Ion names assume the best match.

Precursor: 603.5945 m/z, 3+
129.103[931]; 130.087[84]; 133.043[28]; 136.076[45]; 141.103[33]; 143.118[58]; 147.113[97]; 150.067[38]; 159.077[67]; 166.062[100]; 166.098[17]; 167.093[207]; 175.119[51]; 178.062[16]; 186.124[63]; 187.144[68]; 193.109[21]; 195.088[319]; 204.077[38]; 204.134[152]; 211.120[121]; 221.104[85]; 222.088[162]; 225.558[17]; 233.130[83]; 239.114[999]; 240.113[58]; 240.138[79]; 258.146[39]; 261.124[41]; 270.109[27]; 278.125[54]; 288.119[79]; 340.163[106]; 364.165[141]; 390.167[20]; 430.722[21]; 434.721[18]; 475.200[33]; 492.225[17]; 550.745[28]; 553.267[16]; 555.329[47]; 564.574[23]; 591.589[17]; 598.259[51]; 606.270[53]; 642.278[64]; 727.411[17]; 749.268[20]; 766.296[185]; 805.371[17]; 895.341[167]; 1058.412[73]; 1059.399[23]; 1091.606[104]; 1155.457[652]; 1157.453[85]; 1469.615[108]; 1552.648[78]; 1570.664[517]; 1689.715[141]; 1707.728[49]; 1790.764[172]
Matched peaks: 129.103 = y1-H2O | 130.087 = y1-NH3 | 133.043 = Imm-C(cam) | 136.076 = Imm-Y | 147.113 = y1 | 159.077 = int(TG) | 186.124 = y2-H2O | 204.134 = y2 | 211.120 = a2 | 221.104 = b2-H2O | 233.130 = int(PY-CO) | 239.114 = b2 | 258.146 = int(EK) | 261.124 = int(PY) | 270.109 = int(TGE-H2O) | 288.119 = int(TGE) | 340.163 = b3 | 364.165 = y3 | 390.167 = int(PYE) | 475.200 = y4-NH3 | 492.225 = y4 | 606.270 = y5 | 642.278 = y10++ | 749.268 = y6-NH3 | 766.296 = y6 | 895.341 = y7 | 1058.412 = y8 | 1155.457 = y9 | 1469.615 = y12 | 1552.648 = y13-H2O | 1570.664 = y13 | 1689.715 = y14-H2O | 1707.728 = y14
Assignment: THTGEKPYEC(cam)NQC(cam)GK
Confidence in the match: very high, 99%
Alternatives: nothing close
Molecular formula: C73H113N23O27S2 | Monoisotopic mass: 1807.7618 Da | Error: -0.1 ppm | Intensity explained: 73% | Bond coverage: 13 of 14 | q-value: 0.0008 | Observed mass: 1807.762 Da | Order taken from the database: G4-E5

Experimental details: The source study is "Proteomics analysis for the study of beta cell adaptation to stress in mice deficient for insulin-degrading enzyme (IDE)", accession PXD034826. The sample was obtained from Mus musculus. The sample: strain: NOD; material: pancreatic islets. The digestion used trypsin. The spectra were recorded on timsTOF. Charge deconvolution was applied to those fragments whose charge was readable.